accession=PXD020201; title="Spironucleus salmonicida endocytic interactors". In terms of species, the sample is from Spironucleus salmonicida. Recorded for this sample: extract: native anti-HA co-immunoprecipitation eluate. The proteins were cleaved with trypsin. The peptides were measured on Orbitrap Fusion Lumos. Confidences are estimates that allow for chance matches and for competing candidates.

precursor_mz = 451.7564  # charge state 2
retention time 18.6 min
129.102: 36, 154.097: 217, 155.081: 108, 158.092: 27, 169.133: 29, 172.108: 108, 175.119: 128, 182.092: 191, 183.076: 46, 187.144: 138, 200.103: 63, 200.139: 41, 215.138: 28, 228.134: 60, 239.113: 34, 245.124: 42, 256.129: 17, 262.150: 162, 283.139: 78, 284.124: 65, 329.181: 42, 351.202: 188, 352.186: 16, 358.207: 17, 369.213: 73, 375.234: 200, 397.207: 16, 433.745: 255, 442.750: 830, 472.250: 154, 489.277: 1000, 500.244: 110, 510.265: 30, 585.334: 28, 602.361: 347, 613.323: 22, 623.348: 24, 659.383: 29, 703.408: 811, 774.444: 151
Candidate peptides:
1. QATINLSR, probability 99%
Formula: C37H67N13O13; Precursor mass error: +0.1 ppm; Share of listed intensity explained: 81%; Bond coverage: 7 of 7; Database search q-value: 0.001; From protein: Uncharacterized protein (SS50377_17971, V6LFD5); Position in protein: 25-32; Species: Spironucleus salmonicida; Observed mass: 901.498 Da; Stretches of unproven order: none
Identified fragments: 158.092 is y1-NH3, 172.108 is a2, 175.119 is y1, 182.092 is b2-H2O, 183.076 is b2-NH3, 187.144 is int. TI-CO, 200.103 is b2, 200.139 is int. IN-CO, 215.138 is int. TI, 228.134 is int. IN, 245.124 is y2-NH3, 262.150 is y2, 283.139 is b3-H2O, 284.124 is b3-NH3, 329.181 is int. TIN, 358.207 is y3-NH3, 375.234 is y3, 397.207 is b4-NH3, 442.750 is prec-H2O^2, 472.250 is y4-NH3, 489.277 is y4, 510.265 is b5-H2O, 585.334 is y5-NH3, 602.361 is y5, 623.348 is b6-H2O, 703.408 is y6, 774.444 is y7